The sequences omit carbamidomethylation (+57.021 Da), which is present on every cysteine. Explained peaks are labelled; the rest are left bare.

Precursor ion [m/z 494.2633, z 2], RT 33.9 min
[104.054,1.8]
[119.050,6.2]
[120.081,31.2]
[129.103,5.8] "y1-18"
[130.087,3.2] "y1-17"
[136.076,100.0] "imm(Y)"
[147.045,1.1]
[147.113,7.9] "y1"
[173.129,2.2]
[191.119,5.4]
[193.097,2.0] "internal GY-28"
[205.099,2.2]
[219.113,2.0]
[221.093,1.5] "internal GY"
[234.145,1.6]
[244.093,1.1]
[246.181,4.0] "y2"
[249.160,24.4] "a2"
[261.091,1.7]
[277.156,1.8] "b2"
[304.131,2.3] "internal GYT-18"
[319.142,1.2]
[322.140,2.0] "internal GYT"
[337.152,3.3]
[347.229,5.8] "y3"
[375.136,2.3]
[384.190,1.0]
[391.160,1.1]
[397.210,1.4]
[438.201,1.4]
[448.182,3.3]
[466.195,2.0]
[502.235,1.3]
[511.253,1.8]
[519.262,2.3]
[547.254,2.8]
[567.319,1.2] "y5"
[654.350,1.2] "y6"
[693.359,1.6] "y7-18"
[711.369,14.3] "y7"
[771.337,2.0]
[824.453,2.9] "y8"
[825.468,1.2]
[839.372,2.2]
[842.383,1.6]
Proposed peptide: YLGSGYTVK [high, 99%]
Modified residues: none; Theoretical neutral mass: 986.5073 Da; Error: +4.8 ppm; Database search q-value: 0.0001; Protein match: DNA topoisomerase 1 (topA, A0AA87NPK7); Precursor neutral mass: 986.512 Da

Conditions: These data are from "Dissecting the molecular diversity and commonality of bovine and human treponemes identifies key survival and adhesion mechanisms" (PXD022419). Conditions of this sample: organism: Treponema sp. T19; material: cell pellet. Digestion enzyme: trypsin. The data come from Q Exactive.